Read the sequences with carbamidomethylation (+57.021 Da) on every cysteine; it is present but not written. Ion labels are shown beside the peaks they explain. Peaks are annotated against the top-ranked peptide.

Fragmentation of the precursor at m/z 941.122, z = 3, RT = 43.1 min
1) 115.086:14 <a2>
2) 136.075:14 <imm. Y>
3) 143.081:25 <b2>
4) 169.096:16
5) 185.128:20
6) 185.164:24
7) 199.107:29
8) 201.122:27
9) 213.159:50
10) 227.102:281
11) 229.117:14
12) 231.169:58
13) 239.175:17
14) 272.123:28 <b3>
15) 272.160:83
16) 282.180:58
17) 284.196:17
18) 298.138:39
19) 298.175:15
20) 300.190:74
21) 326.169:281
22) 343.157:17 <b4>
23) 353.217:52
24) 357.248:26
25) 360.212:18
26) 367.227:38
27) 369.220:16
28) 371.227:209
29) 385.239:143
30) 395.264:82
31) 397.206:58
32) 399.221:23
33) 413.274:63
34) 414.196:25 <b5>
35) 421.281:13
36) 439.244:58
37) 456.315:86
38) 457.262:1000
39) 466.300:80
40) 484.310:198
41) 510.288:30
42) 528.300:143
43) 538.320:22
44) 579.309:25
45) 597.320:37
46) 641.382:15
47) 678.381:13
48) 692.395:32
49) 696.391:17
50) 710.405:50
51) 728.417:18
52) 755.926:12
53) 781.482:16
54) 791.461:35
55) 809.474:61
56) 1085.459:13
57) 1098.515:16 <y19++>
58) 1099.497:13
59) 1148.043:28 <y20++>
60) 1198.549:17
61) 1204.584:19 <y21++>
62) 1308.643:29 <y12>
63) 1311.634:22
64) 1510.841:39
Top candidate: AAEAAIVDCLQHAYPDHAILTEEAGR
Confidence: fairly high
Elemental formula: C121H189N35O41S; Bond coverage: 7 of 25; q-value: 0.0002; Order not shown by the fragments: D8-Y14, P15-R26

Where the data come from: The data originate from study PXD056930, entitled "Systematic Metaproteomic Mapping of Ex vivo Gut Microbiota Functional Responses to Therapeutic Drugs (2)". Experimental condition: organism: human gut metagenome; material: feces (ex vivo cultured gut microbiota). The digestion used trypsin. Instrument = Orbitrap Exploris 480; fragmentation = HCD.